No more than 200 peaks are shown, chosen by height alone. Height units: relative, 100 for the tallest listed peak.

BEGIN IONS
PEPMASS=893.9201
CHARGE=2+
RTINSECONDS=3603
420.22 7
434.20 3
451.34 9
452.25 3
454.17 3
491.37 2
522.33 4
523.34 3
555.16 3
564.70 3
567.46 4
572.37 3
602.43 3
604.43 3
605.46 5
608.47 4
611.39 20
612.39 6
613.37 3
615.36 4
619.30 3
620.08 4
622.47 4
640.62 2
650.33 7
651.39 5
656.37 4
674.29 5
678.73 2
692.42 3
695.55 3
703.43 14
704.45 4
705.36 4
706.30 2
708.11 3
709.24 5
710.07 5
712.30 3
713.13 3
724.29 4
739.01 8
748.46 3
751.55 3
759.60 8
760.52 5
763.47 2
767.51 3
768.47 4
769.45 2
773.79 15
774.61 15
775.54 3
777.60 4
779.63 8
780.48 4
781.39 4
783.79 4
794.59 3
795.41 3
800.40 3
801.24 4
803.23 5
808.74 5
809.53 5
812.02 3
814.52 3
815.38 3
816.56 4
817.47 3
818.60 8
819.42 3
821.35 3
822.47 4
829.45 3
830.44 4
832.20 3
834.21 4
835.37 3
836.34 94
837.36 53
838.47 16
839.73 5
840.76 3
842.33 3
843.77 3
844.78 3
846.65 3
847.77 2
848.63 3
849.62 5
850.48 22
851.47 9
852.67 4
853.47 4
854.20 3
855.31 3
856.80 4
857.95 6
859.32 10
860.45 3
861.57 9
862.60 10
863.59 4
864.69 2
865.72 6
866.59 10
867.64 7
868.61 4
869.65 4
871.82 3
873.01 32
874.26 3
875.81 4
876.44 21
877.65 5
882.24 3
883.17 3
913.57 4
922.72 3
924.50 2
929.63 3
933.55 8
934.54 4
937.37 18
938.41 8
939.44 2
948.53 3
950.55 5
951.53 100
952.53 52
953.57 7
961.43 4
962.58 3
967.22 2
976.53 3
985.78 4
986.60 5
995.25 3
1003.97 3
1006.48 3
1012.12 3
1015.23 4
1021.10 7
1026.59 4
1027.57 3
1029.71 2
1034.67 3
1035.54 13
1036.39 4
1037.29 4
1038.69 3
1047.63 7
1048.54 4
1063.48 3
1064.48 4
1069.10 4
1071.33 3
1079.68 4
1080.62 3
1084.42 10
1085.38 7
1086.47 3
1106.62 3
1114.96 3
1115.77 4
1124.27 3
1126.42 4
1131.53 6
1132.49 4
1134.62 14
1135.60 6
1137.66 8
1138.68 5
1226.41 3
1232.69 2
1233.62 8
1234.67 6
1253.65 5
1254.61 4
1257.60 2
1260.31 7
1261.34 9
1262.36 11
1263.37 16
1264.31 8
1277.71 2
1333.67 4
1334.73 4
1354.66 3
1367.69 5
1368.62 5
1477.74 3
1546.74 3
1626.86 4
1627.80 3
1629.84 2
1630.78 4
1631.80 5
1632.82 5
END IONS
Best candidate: [+304.2071]-DPSVFTPPSTC[+57.0215]QM[+15.9949]
Assignment confidence: low
Also possible: [+304.2071]-DPSVFTP[+15.9949]PSTC[+57.0215]QM (very low); [+304.2071]-DPSVFTPP[+15.9949]STC[+57.0215]QM (very low)
Localization is not certain.
Protein match: Mammalian ependymin-related protein 1 (EPDR1, Q9UM22); Protein positions: 200-212; Species: Homo sapiens; Observed mass: 1785.826 Da
Ion assignments (best match): 420.22 (b1), 454.17 (y3), 555.16 (y4), 604.43 (b3), 703.43 (b4), 704.45 (b4 13C), 822.47 (a5), 836.34 (y7), 837.36 (y7 13C), 850.48 (b5), 851.47 (b5 13C), 933.55 (b6-H2O), 934.54 (b6-H2O 13C), 937.37 (y8), 938.41 (y8 13C), 951.53 (b6), 952.53 (b6 13C), 1084.42 (y9), 1085.38 (y9 13C), 1232.69 (b9), 1333.67 (b10), 1334.73 (b10 13C)

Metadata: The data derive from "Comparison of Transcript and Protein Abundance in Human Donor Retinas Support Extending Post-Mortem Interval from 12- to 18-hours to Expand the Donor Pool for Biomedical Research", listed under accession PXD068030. The sample comes from Homo sapiens. Sample details: material: retina (macular punch inferior to fovea); mixed in multiplex: post-mortem interval 12 h and 18 h, 7 donors; fraction: high pH fraction 21% acetonitrile. Protein digestion was performed with trypsin. The instrument was Orbitrap Eclipse, and the fragmentation method was CID. Fragment m/z values are accurate only to about 0.5.